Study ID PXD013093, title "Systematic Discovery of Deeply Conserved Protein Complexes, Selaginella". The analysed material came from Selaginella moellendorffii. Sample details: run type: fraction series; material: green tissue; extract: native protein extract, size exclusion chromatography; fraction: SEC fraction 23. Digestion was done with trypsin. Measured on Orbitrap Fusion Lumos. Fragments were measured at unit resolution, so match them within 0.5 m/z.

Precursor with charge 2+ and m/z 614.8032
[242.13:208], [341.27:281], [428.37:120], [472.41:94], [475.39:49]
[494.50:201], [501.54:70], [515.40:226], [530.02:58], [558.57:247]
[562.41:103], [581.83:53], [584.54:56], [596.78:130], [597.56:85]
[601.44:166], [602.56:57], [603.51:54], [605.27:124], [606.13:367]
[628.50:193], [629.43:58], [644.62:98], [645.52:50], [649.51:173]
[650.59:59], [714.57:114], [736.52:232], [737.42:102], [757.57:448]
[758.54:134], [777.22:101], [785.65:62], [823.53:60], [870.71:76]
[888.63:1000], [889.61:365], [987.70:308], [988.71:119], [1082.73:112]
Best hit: (ac)-AGAVMELSSGHK
Certainty: confident
Could also be: none
PTMs: acetylation on the N-terminus | Chemical formula: C51H85N15O18S | Calculated mass: 1227.5918 Da | Mass error: +0.1 ppm | Matched intensity: 74% | Cleavages seen: 9 of 11 | Source protein: NADP-dependent oxidoreductase domain-containing protein (SELMODRAFT_440761, D8RE61) | Observed mass: 1227.592 Da
Peak identities: {"428.37": "y4", "515.40": "y5", "628.50": "y6", "757.57": "y7", "888.63": "y8", "987.70": "y9", "494.50": "y9++", "530.02": "y10++", "558.57": "y11++", "242.13": "b3", "472.41": "b5", "601.44": "b6", "714.57": "b7", "1082.73": "b11", "341.27": "y3 or b4", "606.13": "precursor-H2O++", "602.56": "b6 isotope", "629.43": "y6 isotope", "758.54": "y7 isotope", "889.61": "y8 isotope", "988.71": "y9 isotope"}